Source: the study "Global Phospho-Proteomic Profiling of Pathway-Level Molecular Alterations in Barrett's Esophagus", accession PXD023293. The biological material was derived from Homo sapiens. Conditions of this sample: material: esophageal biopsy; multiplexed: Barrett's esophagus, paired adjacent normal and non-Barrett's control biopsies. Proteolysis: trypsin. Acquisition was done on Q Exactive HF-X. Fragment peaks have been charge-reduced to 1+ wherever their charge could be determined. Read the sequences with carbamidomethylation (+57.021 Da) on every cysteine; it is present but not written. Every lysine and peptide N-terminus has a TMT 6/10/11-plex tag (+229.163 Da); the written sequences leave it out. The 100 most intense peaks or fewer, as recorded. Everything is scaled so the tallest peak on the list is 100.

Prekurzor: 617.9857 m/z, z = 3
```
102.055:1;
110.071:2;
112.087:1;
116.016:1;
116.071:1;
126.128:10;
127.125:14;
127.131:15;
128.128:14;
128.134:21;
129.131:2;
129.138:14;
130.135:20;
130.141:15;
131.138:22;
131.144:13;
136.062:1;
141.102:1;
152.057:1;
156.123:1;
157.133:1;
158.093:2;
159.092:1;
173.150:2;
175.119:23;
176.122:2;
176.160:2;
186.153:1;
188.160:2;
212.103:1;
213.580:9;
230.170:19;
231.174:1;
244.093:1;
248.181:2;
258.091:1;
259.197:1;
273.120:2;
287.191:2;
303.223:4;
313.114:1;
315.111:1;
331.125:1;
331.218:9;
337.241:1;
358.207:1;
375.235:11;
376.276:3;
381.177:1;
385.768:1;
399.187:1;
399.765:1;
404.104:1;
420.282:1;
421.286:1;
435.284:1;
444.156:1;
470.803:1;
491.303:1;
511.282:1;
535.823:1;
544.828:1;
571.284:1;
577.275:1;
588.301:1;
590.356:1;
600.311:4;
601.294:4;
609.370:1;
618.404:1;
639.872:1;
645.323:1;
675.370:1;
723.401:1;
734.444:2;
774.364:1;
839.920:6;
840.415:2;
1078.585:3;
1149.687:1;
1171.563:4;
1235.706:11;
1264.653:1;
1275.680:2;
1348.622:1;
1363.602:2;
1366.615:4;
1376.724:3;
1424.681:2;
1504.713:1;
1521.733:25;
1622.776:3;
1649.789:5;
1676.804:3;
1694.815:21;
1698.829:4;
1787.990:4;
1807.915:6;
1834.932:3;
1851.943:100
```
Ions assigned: 175.119 -> y1 | 577.275 -> y4 | 511.282 -> y6²⁺ | 1078.585 -> y7 | 1264.653 -> y9 | 1424.681 -> y10 | 1521.733 -> y11 | 331.218 -> b1 | 588.301 -> b3 | 645.323 -> b4 | 774.364 -> b5 | 1275.680 -> b8 | 1376.724 -> b9 | 158.093 -> y1-NH3 | 273.120 -> y2-NH3 | 1504.713 -> y11-NH3 | 303.223 -> a1 | 1851.943 -> precursor | 244.093 -> internal-GEG | 315.111 -> internal-PCG | 331.125 -> internal-GEGS | 444.156 -> internal-PCGE | 102.055 -> imm E | 112.087 -> imm R-NH3 | 159.092 -> imm W | 230.170 -> intact tag | 126.128 -> reporter ion | 127.125 -> reporter ion | 127.131 -> reporter ion | 128.128 -> reporter ion | 128.134 -> reporter ion | 129.131 -> reporter ion | 129.138 -> reporter ion | 130.135 -> reporter ion | 130.141 -> reporter ion | 131.138 -> reporter ion | 131.144 -> reporter ion | 176.122 -> y1+i | 231.174 -> intact tag+i
Proposed sequence: TPCGEGSKTWDR (0.99)
Mods: only the fixed ones; Chemical formula: C73[13C]8H128N20[15N]2O25S; Calculated monoisotopic mass: 1850.9351 Da; Mass error: +0.1 ppm; Explained intensity: 71%; Bonds covered: 9 of 11; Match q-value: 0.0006; Protein: Small ribosomal subunit protein uS10 (RPS20, P60866); Protein positions: 68-79; Order not shown by the fragments: S7-K8, W10-D11